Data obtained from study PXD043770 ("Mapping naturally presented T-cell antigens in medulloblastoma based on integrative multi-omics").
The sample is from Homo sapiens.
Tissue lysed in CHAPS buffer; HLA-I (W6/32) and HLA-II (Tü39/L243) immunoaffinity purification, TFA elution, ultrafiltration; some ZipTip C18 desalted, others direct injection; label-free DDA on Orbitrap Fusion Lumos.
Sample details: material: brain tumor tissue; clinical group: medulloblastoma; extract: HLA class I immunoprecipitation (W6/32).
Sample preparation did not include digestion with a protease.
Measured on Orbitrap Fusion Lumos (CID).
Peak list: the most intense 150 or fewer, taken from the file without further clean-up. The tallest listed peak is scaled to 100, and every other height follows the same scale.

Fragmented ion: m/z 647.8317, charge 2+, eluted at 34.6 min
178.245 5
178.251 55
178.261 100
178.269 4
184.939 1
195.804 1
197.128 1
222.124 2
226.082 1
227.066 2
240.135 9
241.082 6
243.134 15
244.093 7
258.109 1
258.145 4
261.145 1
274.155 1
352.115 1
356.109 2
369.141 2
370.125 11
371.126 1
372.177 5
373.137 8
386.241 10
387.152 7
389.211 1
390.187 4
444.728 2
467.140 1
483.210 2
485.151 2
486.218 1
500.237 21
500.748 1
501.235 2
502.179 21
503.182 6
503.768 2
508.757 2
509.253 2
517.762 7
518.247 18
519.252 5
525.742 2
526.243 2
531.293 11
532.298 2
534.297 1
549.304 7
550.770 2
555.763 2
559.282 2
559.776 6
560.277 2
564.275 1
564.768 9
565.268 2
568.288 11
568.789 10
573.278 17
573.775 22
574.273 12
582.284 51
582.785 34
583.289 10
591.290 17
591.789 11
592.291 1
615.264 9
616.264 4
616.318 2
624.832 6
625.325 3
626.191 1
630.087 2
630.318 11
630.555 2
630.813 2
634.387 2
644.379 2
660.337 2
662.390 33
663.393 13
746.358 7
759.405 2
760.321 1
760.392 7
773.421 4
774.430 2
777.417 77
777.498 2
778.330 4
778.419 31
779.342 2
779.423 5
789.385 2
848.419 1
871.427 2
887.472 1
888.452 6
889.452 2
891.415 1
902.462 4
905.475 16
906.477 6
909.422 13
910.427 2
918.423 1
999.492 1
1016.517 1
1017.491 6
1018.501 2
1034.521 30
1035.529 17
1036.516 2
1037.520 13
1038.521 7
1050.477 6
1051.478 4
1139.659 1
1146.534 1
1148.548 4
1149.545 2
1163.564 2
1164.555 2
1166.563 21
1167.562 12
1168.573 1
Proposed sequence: KEKYIDQEEL (confidence 0.99)
Calculated mass: 1293.6452 Da; Bond coverage: 9 of 9; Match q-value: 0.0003; Precursor neutral mass: 1293.649 Da; Residues whose order the peaks leave open: none
Assigned peaks: {"777.417": "b_6", "582.284": "b_9++", "582.785": "b_9++ isotope", "662.390": "b_5", "778.419": "b_6 isotope", "1034.521": "b_8", "573.775": "b_9-NH3++", "500.237": "y_4-H2O", "1166.563": "y_9", "502.179": "DQEE internal", "518.247": "y_4", "1035.529": "b_8 isotope", "573.278": "b_9-H2O++", "905.475": "b_7", "243.134": "y_2-H2O", "663.393": "b_5 isotope", "1037.520": "y_8", "909.422": "y_7", "1167.562": "y_9 isotope", "574.273": "b_9-NH3++ isotope", "531.293": "b_4-H2O", "386.241": "b_3", "583.289": "b_9++ 2nd isotope", "615.264": "y_5-H2O", "240.135": "b_2-H2O", "373.137": "DQE internal", "549.304": "b_4", "517.762": "b_8++", "1038.521": "y_8 isotope", "387.152": "QEE internal", "746.358": "y_6", "244.093": "DQ internal", "760.392": "b_6-NH3", "888.452": "b_7-NH3", "906.477": "b_7 isotope", "1017.491": "b_8-NH3", "503.182": "DQEE internal isotope", "779.423": "b_6 2nd isotope", "519.252": "y_4 isotope", "372.177": "y_3-H2O", "390.187": "y_3", "258.145": "b_2", "1148.548": "y_9-H2O", "616.264": "y_5-H2O isotope", "910.427": "y_7 isotope", "1163.564": "b_9", "532.298": "b_4-H2O isotope", "509.253": "b_8-NH3++", "1018.501": "b_8-NH3 isotope", "1149.545": "y_9-H2O isotope", "508.757": "b_8-H2O++", "759.405": "b_6-H2O", "644.379": "b_5-H2O", "369.141": "QEE-H2O internal", "444.728": "b_7-NH3++", "889.452": "b_7-NH3 isotope", "887.472": "b_7-H2O", "1146.534": "b_9-NH3", "486.218": "IDQE internal", "261.145": "y_2", "891.415": "y_7-H2O", "1168.573": "y_9 2nd isotope", "389.211": "b_6++", "534.297": "EKYI internal", "258.109": "QE internal"}